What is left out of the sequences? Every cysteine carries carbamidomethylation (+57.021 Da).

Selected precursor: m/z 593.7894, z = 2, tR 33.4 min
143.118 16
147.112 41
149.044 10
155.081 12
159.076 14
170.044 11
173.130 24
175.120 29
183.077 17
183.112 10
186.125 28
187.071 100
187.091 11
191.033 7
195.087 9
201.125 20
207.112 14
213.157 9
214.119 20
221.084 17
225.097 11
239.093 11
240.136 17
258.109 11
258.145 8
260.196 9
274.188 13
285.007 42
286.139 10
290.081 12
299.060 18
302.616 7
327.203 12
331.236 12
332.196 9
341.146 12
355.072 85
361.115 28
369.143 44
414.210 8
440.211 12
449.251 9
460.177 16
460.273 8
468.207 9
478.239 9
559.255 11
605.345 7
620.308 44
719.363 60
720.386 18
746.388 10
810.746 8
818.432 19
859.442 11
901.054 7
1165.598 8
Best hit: [Gln->pyro-Glu]-QAGEVVCEAIK
Confidence: very likely
Elemental formula: C50H83N13O18S; Monoisotopic mass: 1185.5700 Da; Precursor mass error: -4.8 ppm; Explained intensity: 33%; Bond coverage: 8 of 10; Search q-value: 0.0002; Organism: Homo sapiens; Stretches of unproven order: Q1-A2, G3-E4
Annotated peaks:
147.112	y1
155.081	a2
183.077	b2
258.109	int(AGE)
260.196	y2
286.139	int(GEV)
331.236	y3
341.146	a4
361.115	int(CEA)
369.143	b4
440.211	a5
460.273	y4
468.207	b5
620.308	y5
719.363	y6
818.432	y7

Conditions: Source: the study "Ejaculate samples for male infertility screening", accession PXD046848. The sample was taken from Homo sapiens. Sample details: material: seminal plasma; clinical group: healthy normozoospermic fertile. The proteins underwent trypsin digestion. The measurements were made on Q Exactive HF.